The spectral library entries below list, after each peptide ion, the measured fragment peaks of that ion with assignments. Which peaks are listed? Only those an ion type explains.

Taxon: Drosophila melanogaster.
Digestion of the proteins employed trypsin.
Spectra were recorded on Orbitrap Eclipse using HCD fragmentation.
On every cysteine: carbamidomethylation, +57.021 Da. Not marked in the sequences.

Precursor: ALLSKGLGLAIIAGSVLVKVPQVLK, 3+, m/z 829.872
mz:157.13 ab:23 [a2]
mz:169.13 ab:7 [internal VP-28]
mz:183.11 ab:6 [internal LS-18]
mz:185.13 ab:35 [b2]
mz:197.13 ab:12 [internal VP]
mz:201.12 ab:10 [internal LS]
mz:216.13 ab:21 [internal SK]
mz:226.12 ab:13 [internal PQ]
mz:228.17 ab:6 [internal VK]
mz:242.15 ab:18 [internal GLA]
mz:260.20 ab:18 [y2]
mz:298.21 ab:17 [b3]
mz:325.19 ab:17 [internal VPQ]
mz:329.22 ab:8 [internal LSK]
mz:355.23 ab:9 [internal LGLA]
mz:359.27 ab:10 [y3]
mz:367.23 ab:10 [b4-18]
mz:385.24 ab:9 [b4]
mz:438.27 ab:9 [internal PQVL]
mz:455.81 ab:7 [y8^2]
mz:462.80 ab:19 [b10^2]
mz:512.35 ab:9 [y9^2]
mz:519.34 ab:25 [b11^2]
mz:552.35 ab:9 [b6-18]
mz:570.36 ab:12 [b6]
mz:575.88 ab:22 [b12^2]
mz:584.38 ab:100 [y5]
mz:605.40 ab:9 [y11^2]
mz:611.40 ab:11 [b13^2]
mz:633.91 ab:13 [y12^2]
mz:639.91 ab:8 [b14^2]
mz:665.43 ab:6 [b7-18]
mz:669.43 ab:14 [y13^2]
mz:674.42 ab:12 [b15-18^2]
mz:683.44 ab:59 [b7]
mz:725.97 ab:13 [y14^2]
mz:730.80 ab:9 [y22^3]
mz:740.47 ab:25 [b8]
mz:811.54 ab:46 [y7]
mz:818.03 ab:8 [y16^2]
mz:818.53 ab:10 [y16^2 isotope]
mz:853.55 ab:29 [b9]
mz:903.09 ab:17 [b19^2]
mz:910.61 ab:52 [y8]
mz:924.59 ab:76 [b10]
mz:952.62 ab:12 [b20^2]
mz:988.14 ab:27 [y20^2]
mz:1023.69 ab:59 [y9]
mz:1037.67 ab:75 [b11]
mz:1052.18 ab:7 [y21^2]
mz:1052.68 ab:17 [y21^2 isotope]
mz:1095.70 ab:13 [y22^2]
mz:1122.76 ab:11 [y10]
mz:1150.75 ab:10 [b12]
mz:1209.79 ab:15 [y11]
mz:1221.79 ab:11 [b13]
mz:1266.81 ab:49 [y12]
mz:1337.85 ab:45 [y13]
mz:1347.82 ab:11 [b15-18]
mz:1450.94 ab:23 [y14]
ID confidence: 0.99

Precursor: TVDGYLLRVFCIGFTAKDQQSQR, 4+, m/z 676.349
mz:173.13 ab:100 [a2]
mz:175.12 ab:4 [y1]
mz:177.10 ab:1 [internal GF-28]
mz:200.14 ab:3 [internal AK]
mz:201.12 ab:18 [b2]
mz:205.10 ab:1 [internal GF]
mz:288.13 ab:2 [internal GFT-18]
mz:306.15 ab:2 [internal GFT]
mz:316.15 ab:3 [b3]
mz:331.14 ab:1 [internal CIG]
mz:336.12 ab:6 [internal DGY]
mz:390.21 ab:4 [y3]
mz:445.23 ab:7 [y7^2]
mz:449.20 ab:2 [internal DGYL]
mz:480.75 ab:7 [y8^2]
mz:518.27 ab:5 [y4]
mz:522.27 ab:1 [y9-18^2]
mz:531.27 ab:8 [y9^2]
mz:604.80 ab:6 [y10^2]
mz:629.30 ab:2 [y5-17]
mz:633.32 ab:11 [y11^2]
mz:646.33 ab:16 [y5]
mz:685.36 ab:6 [y17^3]
mz:689.86 ab:5 [y12^2]
mz:723.05 ab:9 [y18^3]
mz:744.33 ab:1 [y6-17]
mz:761.35 ab:30 [y6]
mz:769.87 ab:4 [y13^2]
mz:777.41 ab:4 [y19^3]
mz:796.41 ab:24 [y20^3]
mz:834.76 ab:96 [y21^3]
mz:843.41 ab:2 [y14^2]
mz:867.78 ab:4 [y22^3]
mz:872.43 ab:1 [y7-17]
mz:889.45 ab:21 [y7]
mz:892.94 ab:2 [y15^2]
mz:893.44 ab:2 [y15^2 isotope]
mz:918.51 ab:1 [b8]
mz:943.46 ab:1 [y8-17]
mz:960.48 ab:19 [y8]
mz:970.99 ab:1 [y16^2]
mz:1017.57 ab:1 [b9]
mz:1019.02 ab:1 [y17-17^2]
mz:1019.52 ab:2 [y17-17^2 isotope]
mz:1027.53 ab:3 [y17^2]
mz:1043.52 ab:1 [y9-18]
mz:1044.51 ab:1 [y9-17]
mz:1061.53 ab:19 [y9]
mz:1075.56 ab:1 [y18-17^2]
mz:1084.08 ab:3 [y18^2]
mz:1165.61 ab:1 [y19^2]
mz:1208.60 ab:5 [y10]
mz:1248.60 ab:1 [y11-17]
mz:1265.62 ab:14 [y11]
mz:1378.71 ab:2 [y12]
ID confidence: 0.99